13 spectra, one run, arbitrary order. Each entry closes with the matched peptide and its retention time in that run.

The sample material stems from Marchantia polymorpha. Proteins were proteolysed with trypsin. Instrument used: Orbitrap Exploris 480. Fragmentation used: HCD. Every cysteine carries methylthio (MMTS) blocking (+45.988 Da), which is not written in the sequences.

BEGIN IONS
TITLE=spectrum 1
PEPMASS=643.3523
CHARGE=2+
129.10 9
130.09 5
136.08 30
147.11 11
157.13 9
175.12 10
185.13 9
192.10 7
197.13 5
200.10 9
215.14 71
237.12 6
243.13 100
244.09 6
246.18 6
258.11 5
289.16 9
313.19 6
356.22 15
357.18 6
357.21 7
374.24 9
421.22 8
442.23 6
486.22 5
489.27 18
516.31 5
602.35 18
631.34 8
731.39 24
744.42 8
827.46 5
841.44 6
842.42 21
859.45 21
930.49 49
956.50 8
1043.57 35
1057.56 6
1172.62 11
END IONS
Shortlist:
  IELAQELDQVK, probability 0.99
Marked peaks: y1 (147.11), y2 (246.18), y3 (374.24), y4 (489.27), y5 (602.35), y6 (731.39), y7 (859.45), y8 (930.49), y9 (1043.57), y10 (1172.62), b2 (243.13), b3 (356.22), y1-H2O (129.10), y1-NH3 (130.09), y3-NH3 (357.21), y7-H2O (841.44), y7-NH3 (842.42), y7-H2O(2+) (421.22), a2 (215.14), int. LA-CO (157.13), int. LA (185.13), int. AQ (200.10), int. DQ (244.09), int. QE (258.11), int. LAQ (313.19), int. LDQ (357.18), int. ELAQ (442.23), int. QELD (486.22)
RT (min): 79.2

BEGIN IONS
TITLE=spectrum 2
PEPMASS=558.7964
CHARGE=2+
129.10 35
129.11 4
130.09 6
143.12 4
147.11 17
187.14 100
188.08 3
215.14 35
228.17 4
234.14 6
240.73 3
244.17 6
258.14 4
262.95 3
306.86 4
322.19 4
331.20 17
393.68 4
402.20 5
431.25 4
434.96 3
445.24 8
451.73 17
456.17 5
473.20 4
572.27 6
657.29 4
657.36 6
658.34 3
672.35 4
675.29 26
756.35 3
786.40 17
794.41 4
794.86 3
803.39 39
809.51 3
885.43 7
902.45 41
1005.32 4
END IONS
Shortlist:
  TIVKDDNPSK, probability 0.99
Marked peaks: y1 (147.11), y2 (234.14), y3 (331.20), y4 (445.24), y6 (675.29), y7 (803.39), y7(2+) (402.20), y8 (902.45), y8(2+) (451.73), b2 (215.14), b6 (672.35), b7 (786.40), y1-H2O (129.10), y1-NH3 (130.09), y6-H2O (657.29), y7-NH3(2+) (393.68), y8-NH3 (885.43), a2 (187.14), int. VK (228.17), int. KDDN (473.20)
RT (min): 17.0

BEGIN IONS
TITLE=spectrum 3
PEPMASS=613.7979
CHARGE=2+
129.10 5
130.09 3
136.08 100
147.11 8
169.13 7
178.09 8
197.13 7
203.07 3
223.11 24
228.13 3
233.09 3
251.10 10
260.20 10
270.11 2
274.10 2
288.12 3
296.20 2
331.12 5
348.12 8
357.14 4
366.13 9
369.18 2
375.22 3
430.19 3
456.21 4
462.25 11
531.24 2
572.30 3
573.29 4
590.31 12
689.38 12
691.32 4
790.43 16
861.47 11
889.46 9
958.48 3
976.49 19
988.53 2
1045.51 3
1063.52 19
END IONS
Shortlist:
  YSDATVQSDIK, probability 0.99
Marked peaks: y1 (147.11), y2 (260.20), y3 (375.22), y4 (462.25), y5 (590.31), y6 (689.38), y7 (790.43), y8 (861.47), y9 (976.49), y10 (1063.52), b2 (251.10), b3 (366.13), y1-H2O (129.10), y1-NH3 (130.09), y5-H2O (572.30), y5-NH3 (573.29), y9-H2O (958.48), y10-H2O (1045.51), b2-H2O (233.09), b3-H2O (348.12), a2 (223.11), int. SD (203.07), int. VQ (228.13), int. DAT-H2O (270.11), int. SDA (274.10), int. DAT (288.12), int. QSD (331.12), int. VQSD (430.19), imm Y (136.08)
RT (min): 43.5

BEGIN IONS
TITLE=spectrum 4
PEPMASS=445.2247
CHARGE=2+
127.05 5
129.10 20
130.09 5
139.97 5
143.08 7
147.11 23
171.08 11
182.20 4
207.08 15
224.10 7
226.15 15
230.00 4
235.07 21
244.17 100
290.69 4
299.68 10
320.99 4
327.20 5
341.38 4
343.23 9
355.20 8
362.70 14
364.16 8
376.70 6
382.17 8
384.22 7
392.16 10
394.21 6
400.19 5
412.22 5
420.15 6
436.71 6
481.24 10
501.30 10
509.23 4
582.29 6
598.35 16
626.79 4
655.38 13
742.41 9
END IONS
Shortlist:
  M[+15.9949]SGPSAVPK, probability 0.99
Marked peaks: y1 (147.11), y2 (244.17), y3 (343.23), y5 (501.30), y6 (598.35), y6(2+) (299.68), y7 (655.38), y8 (742.41), b2 (235.07), y1-H2O (129.10), y1-NH3 (130.09), y2-H2O (226.15), y8-H2O(2+) (362.70), b2-CH4SO (171.08), b7-CH4SO (582.29), a2 (207.08), precursor-NH3(2+) (436.71), int. PSAV (355.20)
RT (min): 22.1

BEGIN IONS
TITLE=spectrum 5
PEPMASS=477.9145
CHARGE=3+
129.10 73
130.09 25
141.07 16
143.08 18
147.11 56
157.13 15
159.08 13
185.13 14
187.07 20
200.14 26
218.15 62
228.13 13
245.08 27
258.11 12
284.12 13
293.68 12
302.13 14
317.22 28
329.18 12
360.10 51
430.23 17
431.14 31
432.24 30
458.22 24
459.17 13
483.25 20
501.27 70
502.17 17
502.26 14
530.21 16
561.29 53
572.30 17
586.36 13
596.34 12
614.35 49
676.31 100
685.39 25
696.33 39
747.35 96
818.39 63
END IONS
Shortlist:
  AKETALAADEDVAK, probability 0.99
Marked peaks: y1 (147.11), y2 (218.15), y3 (317.22), y4 (432.24), y5 (561.29), y6 (676.31), y7 (747.35), y8 (818.39), b2 (200.14), b3 (329.18), b4 (430.23), b5 (501.27), b6 (614.35), b7 (685.39), y1-H2O (129.10), y1-NH3 (130.09), b5-H2O (483.25), b6-H2O (596.34), a6 (586.36), int. AA (143.08), int. AL-CO (157.13), int. AD-CO (159.08), int. AL (185.13), int. AD (187.07), int. DE (245.08), int. AAD (258.11), int. ETA-H2O (284.12), int. ETA (302.13), int. DED (360.10), int. ADED (431.14), int. DEDV (459.17)
RT (min): 34.9

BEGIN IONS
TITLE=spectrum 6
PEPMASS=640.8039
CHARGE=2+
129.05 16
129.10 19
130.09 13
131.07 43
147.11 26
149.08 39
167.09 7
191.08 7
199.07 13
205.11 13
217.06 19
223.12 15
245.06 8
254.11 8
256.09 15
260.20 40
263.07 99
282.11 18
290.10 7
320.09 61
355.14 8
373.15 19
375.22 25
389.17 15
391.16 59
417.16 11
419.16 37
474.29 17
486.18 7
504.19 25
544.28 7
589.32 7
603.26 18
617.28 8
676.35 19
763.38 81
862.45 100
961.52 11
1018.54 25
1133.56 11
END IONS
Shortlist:
  M[+15.9949]DGVVSSDVDIK, probability 0.99
Marked peaks: y1 (147.11), y2 (260.20), y3 (375.22), y4 (474.29), y5 (589.32), y6 (676.35), y7 (763.38), y8 (862.45), y9 (961.52), y10 (1018.54), y11 (1133.56), b2 (263.07), b3 (320.09), b4 (419.16), y1-H2O (129.10), y1-NH3 (130.09), b2-CH4SO (199.07), b2-H2O (245.06), b3-CH4SO (256.09), a4 (391.16), int. SSD (290.10), int. VSSD (389.17), int. SDVD (417.16)
RT (min): 53.8

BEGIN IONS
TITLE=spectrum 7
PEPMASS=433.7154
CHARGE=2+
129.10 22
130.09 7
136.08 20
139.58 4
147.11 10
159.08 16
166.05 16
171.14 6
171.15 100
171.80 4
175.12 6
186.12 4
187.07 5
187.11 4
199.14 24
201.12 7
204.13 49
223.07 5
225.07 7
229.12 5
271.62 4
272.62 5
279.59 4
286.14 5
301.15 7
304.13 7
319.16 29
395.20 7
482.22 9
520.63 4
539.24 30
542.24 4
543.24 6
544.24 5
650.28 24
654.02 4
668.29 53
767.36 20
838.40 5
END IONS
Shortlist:
  VVEGYDGK, probability 0.99
Marked peaks: y1 (147.11), y2 (204.13), y3 (319.16), y4 (482.22), y5 (539.24), y6 (668.29), y7 (767.36), b2 (199.14), y1-H2O (129.10), y1-NH3 (130.09), y2-H2O (186.12), y2-NH3 (187.11), y3-H2O (301.15), y6-H2O (650.28), a2 (171.15), int. EG-CO (159.08), int. EG (187.07), int. VE-CO (201.12), int. VE (229.12), int. VEG (286.14), imm Y (136.08)
RT (min): 26.6

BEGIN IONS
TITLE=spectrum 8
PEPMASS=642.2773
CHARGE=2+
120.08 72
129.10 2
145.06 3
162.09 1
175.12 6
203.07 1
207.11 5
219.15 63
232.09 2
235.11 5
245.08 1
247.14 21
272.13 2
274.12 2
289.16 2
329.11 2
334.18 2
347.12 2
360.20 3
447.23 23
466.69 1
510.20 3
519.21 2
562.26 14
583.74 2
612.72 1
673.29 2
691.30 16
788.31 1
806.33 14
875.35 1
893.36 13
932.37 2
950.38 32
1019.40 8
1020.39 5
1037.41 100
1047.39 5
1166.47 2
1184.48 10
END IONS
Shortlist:
  VFSGSDEDSANR, probability 0.99
Marked peaks: y1 (175.12), y2 (289.16), y3 (360.20), y4 (447.23), y5 (562.26), y6 (691.30), y7 (806.33), y8 (893.36), y9 (950.38), y10 (1037.41), y10(2+) (519.21), y11 (1184.48), b2 (247.14), b3 (334.18), y2-NH3 (272.13), y6-H2O (673.29), y7-H2O (788.31), y8-H2O (875.35), y9-H2O (932.37), y9-H2O(2+) (466.69), y10-H2O (1019.40), y10-NH3 (1020.39), y10-H2O(2+) (510.20), y11-H2O (1166.47), y11-H2O(2+) (583.74), a2 (219.15), int. SG (145.06), int. SD (203.07), int. FS-CO (207.11), int. SGS (232.09), int. FS (235.11), int. DE (245.08), int. SGSD (347.12), imm F (120.08)
RT (min): 30.0

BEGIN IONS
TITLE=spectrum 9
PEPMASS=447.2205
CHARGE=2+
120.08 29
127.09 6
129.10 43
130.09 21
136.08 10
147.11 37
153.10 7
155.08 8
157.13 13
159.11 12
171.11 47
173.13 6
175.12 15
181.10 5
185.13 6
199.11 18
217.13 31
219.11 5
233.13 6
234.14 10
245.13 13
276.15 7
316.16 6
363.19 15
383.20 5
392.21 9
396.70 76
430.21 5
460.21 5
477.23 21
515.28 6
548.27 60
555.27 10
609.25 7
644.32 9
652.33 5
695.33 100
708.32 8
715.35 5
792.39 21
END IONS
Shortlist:
  TPFANSEK, probability 0.99
Marked peaks: y1 (147.11), y2 (276.15), y3 (363.19), y4 (477.23), y5 (548.27), y6 (695.33), y7 (792.39), y7(2+) (396.70), b2 (199.11), y1-H2O (129.10), y1-NH3 (130.09), y4-NH3 (460.21), b2-H2O (181.10), a2 (171.11), int. PF-CO (217.13), int. FA (219.11), int. PF (245.13), int. PFA (316.16), int. PFAN (430.21), imm F (120.08)
RT (min): 27.0

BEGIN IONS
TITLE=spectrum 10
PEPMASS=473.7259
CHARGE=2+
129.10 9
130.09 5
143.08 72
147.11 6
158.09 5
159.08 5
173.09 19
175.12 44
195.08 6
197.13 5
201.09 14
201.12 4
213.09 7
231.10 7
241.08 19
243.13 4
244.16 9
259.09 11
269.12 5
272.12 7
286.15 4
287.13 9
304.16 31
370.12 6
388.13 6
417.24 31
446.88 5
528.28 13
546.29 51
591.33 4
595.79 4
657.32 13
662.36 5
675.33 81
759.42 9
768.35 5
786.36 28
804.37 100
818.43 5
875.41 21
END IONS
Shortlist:
  AAEEEIER, probability 0.99
Marked peaks: y1 (175.12), y2 (304.16), y3 (417.24), y4 (546.29), y5 (675.33), y6 (804.37), y7 (875.41), b2 (143.08), b3 (272.12), y1-NH3 (158.09), y2-H2O (286.15), y2-NH3 (287.13), y4-H2O (528.28), y5-H2O (657.32), y6-H2O (786.36), int. AE-CO (173.09), int. AE (201.09), int. EE-CO (231.10), int. EE-H2O (241.08), int. EI (243.13), int. EE (259.09), int. EEE-H2O (370.12), int. EEE (388.13)
RT (min): 26.8

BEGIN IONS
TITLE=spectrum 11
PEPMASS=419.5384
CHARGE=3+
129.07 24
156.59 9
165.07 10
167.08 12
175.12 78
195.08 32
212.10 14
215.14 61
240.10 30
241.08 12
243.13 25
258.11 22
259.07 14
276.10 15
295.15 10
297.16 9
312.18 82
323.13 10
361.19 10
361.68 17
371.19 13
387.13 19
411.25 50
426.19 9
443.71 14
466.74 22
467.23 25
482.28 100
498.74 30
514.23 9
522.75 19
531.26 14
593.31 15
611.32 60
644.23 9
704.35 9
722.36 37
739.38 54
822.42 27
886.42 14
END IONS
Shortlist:
  IEQM[+15.9949]QEAVHR, probability 0.99
Marked peaks: y1 (175.12), y2 (312.18), y2(2+) (156.59), y3 (411.25), y4 (482.28), y5 (611.32), y6 (739.38), y7 (886.42), y7(2+) (443.71), b2 (243.13), b3 (371.19), y2-NH3 (295.15), y5-H2O (593.31), y5-H2O(2+) (297.16), y6-NH3 (722.36), y6-H2O(2+) (361.19), y6-NH3(2+) (361.68), y7-CH4SO (822.42), y8-H2O(2+) (498.74), a2 (215.14), int. EQ-H2O (240.10), int. EQ (258.11), int. QM[+15.9949] (276.10)
RT (min): 18.8

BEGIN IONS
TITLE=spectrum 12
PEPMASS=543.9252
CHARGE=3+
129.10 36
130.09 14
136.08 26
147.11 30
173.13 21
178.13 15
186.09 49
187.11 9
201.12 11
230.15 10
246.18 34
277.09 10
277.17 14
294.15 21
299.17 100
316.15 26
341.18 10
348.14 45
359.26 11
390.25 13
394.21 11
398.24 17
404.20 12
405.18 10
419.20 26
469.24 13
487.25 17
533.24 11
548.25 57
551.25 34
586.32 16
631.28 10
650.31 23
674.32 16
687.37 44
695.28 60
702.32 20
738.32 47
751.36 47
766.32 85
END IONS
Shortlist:
  RFDEM[+15.9949]ALTVEQM[+15.9949]K, probability 0.99
Marked peaks: y1 (147.11), y2 (294.15), y4 (551.25), y5 (650.31), y6 (751.36), b3 (419.20), b4 (548.25), b5 (695.28), b5(2+) (348.14), b6 (766.32), y1-H2O (129.10), y1-NH3 (130.09), y2-CH4SO (230.15), y3-H2O (404.20), y3-NH3 (405.18), y4-CH4SO (487.25), y4-H2O (533.24), y5-CH4SO (586.32), y6-CH4SO (687.37), b5-CH4SO (631.28), b6-CH4SO (702.32), a6 (738.32), int. TV-CO (173.13), int. TV (201.12), int. EM[+15.9949] (277.09)
RT (min): 53.2

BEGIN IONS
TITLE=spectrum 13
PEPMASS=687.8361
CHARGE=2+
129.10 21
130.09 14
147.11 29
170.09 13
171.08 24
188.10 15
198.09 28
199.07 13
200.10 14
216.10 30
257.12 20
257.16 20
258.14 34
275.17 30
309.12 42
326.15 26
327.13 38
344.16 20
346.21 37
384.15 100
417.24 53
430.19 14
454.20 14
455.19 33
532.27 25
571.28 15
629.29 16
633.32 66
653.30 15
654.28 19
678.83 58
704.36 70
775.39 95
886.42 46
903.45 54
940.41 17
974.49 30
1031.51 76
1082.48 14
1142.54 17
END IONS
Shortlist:
  QSQGAQAATDAAQK, probability 0.99
Marked peaks: y1 (147.11), y2 (275.17), y3 (346.21), y4 (417.24), y5 (532.27), y6 (633.32), y7 (704.36), y8 (775.39), y9 (903.45), y10 (974.49), y11 (1031.51), b2 (216.10), b3 (344.16), y1-H2O (129.10), y1-NH3 (130.09), y2-H2O (257.16), y2-NH3 (258.14), y9-NH3 (886.42), y12-NH3 (1142.54), y12-H2O(2+) (571.28), b2-H2O (198.09), b2-NH3 (199.07), b3-H2O (326.15), b3-NH3 (327.13), b4-NH3 (384.15), b5-H2O (454.20), b5-NH3 (455.19), b7-H2O (653.30), b7-NH3 (654.28), b10-H2O (940.41), b12-H2O (1082.48), a2 (188.10), precursor-H2O(2+) (678.83), int. AQ (200.10), int. QGA (257.12)
RT (min): 21.3